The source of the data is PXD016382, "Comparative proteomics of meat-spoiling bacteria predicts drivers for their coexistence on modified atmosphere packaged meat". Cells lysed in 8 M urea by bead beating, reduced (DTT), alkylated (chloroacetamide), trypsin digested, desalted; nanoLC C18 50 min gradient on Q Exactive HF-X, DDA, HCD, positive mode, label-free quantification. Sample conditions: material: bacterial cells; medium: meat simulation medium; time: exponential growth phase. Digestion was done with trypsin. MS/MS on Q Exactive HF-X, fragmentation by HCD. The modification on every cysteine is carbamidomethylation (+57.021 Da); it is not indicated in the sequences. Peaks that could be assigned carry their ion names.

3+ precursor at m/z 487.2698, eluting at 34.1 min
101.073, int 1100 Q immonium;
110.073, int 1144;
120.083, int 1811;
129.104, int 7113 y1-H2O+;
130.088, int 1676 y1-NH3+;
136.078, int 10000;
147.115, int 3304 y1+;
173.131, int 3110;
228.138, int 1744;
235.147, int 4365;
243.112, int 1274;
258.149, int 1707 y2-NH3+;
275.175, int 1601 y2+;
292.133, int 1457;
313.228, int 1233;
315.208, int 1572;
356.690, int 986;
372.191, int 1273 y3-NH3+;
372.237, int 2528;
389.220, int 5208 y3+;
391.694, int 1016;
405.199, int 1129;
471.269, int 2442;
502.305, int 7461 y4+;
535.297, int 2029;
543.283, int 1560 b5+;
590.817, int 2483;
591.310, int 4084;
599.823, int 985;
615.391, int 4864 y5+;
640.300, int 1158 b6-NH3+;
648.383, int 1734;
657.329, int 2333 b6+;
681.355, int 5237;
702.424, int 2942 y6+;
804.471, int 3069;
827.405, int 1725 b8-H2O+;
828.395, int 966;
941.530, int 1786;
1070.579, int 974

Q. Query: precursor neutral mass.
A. Using (m/z − 1.00728) × 3, the mass is 1458.788 Da.

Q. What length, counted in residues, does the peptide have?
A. 13 residues long.

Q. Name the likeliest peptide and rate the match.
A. KLGDENTSLINQK
Conf.: 0.99

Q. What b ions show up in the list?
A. b5 and b6.